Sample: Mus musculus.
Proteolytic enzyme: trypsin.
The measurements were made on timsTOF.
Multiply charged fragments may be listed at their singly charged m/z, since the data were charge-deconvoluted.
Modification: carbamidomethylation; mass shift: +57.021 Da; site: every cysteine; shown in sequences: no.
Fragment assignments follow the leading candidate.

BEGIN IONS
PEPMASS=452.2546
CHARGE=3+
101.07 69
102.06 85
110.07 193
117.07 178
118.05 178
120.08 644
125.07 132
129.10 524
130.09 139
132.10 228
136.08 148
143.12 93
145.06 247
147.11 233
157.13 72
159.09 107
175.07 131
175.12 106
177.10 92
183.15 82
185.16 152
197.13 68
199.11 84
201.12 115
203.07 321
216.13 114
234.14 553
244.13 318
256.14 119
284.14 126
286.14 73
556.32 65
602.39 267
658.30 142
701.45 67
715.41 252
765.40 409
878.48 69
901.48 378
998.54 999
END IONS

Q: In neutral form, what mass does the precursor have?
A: 1353.742 Da, from (m/z − 1.00728) × 3.

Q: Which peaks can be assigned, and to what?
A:
mz,ion
147.11,y1 +K
234.14,y2 +S
715.41,y6
901.48,y7 +W
998.54,y8 +P
556.32,y9^2+ +L
145.06,b2 +SG
244.13,b3 +V
129.10,y1-H2O
130.09,y1-NH3
117.07,a2
216.13,a3
175.07,internal-DS-CO
203.07,internal-DS
256.14,internal-PW-CO
284.14,internal-PW
765.40,internal-PWLRPD
159.09,immonium W

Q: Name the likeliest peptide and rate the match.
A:
- SGVLPWLRPDSK | 99%

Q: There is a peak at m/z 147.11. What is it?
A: The signal at m/z 147.11 is annotated y1: the last residue (K), charge 1+.

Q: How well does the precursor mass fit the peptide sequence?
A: m/z (calc) = 452.2541; error = +1.1 ppm.

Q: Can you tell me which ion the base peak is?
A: Peak at m/z 998.54, assigned y8: the last 8 residues (PWLRPDSK), charge 1+.